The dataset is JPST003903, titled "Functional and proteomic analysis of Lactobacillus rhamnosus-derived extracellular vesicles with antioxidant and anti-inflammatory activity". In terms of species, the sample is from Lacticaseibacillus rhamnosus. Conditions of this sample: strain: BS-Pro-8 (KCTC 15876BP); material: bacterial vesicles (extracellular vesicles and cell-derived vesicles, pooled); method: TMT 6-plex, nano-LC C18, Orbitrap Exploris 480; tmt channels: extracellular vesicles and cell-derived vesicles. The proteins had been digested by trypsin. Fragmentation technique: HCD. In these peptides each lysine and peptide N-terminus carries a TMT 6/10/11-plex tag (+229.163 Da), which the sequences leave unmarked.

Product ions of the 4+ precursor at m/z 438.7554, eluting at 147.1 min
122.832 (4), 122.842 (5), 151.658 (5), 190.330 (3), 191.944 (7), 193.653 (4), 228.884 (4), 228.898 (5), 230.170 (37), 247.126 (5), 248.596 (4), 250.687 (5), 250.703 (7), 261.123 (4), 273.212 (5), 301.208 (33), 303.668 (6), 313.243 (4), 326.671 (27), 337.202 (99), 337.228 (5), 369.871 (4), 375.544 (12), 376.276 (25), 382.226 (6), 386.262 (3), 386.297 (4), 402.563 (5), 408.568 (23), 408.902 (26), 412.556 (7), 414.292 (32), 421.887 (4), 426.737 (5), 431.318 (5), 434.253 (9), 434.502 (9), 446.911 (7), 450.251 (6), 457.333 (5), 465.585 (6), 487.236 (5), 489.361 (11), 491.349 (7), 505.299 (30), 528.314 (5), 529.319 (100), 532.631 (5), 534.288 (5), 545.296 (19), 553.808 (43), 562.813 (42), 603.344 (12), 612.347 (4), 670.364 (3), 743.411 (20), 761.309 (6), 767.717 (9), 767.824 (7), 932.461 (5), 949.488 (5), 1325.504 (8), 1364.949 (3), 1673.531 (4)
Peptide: unknown
Observed mass: 1750.992 Da